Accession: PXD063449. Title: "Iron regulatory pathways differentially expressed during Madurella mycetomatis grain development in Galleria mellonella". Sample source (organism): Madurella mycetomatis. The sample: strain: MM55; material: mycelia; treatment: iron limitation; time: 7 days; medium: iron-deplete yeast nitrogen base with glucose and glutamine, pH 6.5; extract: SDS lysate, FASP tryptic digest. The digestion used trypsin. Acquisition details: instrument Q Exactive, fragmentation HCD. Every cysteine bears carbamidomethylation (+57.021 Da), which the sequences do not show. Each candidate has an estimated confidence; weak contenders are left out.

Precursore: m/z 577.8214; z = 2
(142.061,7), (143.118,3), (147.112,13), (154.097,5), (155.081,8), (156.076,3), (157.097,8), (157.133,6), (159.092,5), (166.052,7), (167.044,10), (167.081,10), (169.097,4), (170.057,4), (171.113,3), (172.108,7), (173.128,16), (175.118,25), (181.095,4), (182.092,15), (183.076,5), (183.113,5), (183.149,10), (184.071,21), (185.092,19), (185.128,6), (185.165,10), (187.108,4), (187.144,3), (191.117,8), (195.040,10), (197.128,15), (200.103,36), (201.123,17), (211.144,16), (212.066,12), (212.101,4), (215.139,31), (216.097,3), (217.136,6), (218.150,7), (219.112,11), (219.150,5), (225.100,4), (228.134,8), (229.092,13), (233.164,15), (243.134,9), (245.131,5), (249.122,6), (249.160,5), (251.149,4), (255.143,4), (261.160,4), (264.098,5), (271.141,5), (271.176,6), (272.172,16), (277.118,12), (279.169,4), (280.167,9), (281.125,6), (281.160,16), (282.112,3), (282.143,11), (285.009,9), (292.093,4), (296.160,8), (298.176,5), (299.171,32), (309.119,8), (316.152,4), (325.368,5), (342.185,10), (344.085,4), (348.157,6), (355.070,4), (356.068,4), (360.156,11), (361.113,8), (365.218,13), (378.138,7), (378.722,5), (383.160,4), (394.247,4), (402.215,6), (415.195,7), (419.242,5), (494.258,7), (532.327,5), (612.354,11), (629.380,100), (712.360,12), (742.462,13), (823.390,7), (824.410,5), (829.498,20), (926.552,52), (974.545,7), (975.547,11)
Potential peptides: {"NNPSIPIMLR": "99%"}
Precursor error: +0.4 ppm; Cleavages seen: 7 of 9; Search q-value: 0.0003; Organism: Madurella mycetomatis
Peak annotations: y1 175.118, b2-NH3 212.066, b2 229.092, y2-NH3 271.176, internal PSI-H2O 280.167, internal PSI 298.176, b3-NH3 309.119, internal PIM 342.185, y3-NH3 402.215, y3 419.242, y4 532.327, y5-NH3 612.354, y5 629.380, y6 742.462, y7 829.498, y8 926.552